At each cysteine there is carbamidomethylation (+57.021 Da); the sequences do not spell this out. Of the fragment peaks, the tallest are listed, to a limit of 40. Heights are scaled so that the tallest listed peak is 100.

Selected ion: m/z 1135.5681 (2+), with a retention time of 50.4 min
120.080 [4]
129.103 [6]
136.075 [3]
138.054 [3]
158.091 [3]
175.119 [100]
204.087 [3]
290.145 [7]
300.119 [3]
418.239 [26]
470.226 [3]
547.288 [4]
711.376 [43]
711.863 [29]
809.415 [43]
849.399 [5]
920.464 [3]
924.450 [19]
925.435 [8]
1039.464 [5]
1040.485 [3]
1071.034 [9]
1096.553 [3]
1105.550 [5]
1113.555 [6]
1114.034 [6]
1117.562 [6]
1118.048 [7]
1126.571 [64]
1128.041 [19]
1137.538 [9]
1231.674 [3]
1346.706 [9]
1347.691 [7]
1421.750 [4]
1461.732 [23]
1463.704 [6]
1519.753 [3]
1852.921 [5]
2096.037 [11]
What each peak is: 175.12 y1, 290.15 y2, 418.24 y3, 547.29 y4, 809.42 y6, 924.45 y7, 1039.46 y8, 1421.75 y11, 711.38 y11++, 920.46 y15++, 1071.03 y18++, 849.40 b8, 1231.67 b11, 1346.71 b12, 1461.73 b13, 1852.92 b16, 2096.04 b18, 158.09 y1-NH3, 1519.75 y12-NH3, 300.12 b3-H2O, 470.23 b5-H2O, 1126.57 parent-H2O++, 120.08 Imm-F, 136.08 Imm-Y
ID: ESTLGFVDLLRDDYVEKDR [near certain]
Modifications: none
Molecular formula: C99H156N26O35
Error: -0.4 ppm
Cleavages seen: 10 of 18
Species: Arabidopsis thaliana
Order taken from the database: S2-L4, G5-D8, L9-R11, Y14-V15

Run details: Sample: Arabidopsis thaliana. Recorded for this sample: strain: Col-0; material: seedling nuclei; time: 15-day-old seedlings; medium: MS medium with 1% sucrose; extract: nuclear protein extract. Peptides were generated by digestion with trypsin. Mass spectrometer used: Q Exactive Plus.